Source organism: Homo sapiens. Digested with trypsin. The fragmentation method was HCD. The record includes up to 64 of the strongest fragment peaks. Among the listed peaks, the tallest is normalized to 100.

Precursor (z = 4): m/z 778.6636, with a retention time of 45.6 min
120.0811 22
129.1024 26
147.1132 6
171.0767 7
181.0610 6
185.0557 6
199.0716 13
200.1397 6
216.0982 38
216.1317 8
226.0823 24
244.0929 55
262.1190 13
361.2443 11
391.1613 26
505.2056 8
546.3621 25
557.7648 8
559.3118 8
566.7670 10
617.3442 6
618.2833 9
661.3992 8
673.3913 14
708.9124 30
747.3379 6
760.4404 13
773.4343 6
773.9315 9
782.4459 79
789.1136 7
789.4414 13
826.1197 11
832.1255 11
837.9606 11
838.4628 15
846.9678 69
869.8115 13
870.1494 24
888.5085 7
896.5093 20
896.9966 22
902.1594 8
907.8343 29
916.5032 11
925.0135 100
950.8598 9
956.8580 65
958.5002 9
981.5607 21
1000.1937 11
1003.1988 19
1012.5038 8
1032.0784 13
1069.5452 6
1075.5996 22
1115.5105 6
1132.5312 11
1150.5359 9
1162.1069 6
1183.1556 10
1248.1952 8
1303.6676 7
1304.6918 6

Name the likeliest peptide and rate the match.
{"NEFNLESKSTIGVEFATRSIQVDGKTIK": "secure"}

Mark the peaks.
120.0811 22 immonium F
129.1024 26 y1-H2O+
147.1132 6 y1+
171.0767 7 none
181.0610 6 none
185.0557 6 none
199.0716 13 none
200.1397 6 none
216.0982 38 a2+
216.1317 8 none
226.0823 24 b2-H2O+
244.0929 55 b2+
262.1190 13 internal FN
361.2443 11 y3+
391.1613 26 b3+
505.2056 8 b4+
546.3621 25 y5+
557.7648 8 none
559.3118 8 none
566.7670 10 b10-H2O++
617.3442 6 none
618.2833 9 b5+
661.3992 8 y6+
673.3913 14 y12++
708.9124 30 y13++
747.3379 6 b6+
760.4404 13 none
773.4343 6 y14-H2O++
773.9315 9 y14-NH3++
782.4459 79 y14++
789.1136 7 y22+++
789.4414 13 y22+++ M+1
826.1197 11 none
832.1255 11 y23+++
837.9606 11 y15-H2O++
838.4628 15 y15-NH3++
846.9678 69 y15++
869.8115 13 y24+++
870.1494 24 y24+++ M+1
888.5085 7 y8+
896.5093 20 y16++
896.9966 22 none
902.1594 8 none
907.8343 29 y25+++
916.5032 11 y17-NH3++
925.0135 100 y17++
950.8598 9 none
956.8580 65 y26+++
958.5002 9 none
981.5607 21 y18++
1000.1937 11 none
1003.1988 19 none
1012.5038 8 b18++
1032.0784 13 y19++
1069.5452 6 none
1075.5996 22 y20++
1115.5105 6 none
1132.5312 11 b10-H2O+
1150.5359 9 b10+
1162.1069 6 none
1183.1556 10 y22++
1248.1952 8 none
1303.6676 7 none
1304.6918 6 none

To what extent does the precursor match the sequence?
+0.2 ppm, based on a calculated m/z of 778.6635.

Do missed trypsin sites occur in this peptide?
Missed cleavage count: 3; located after K8, R18 and K25.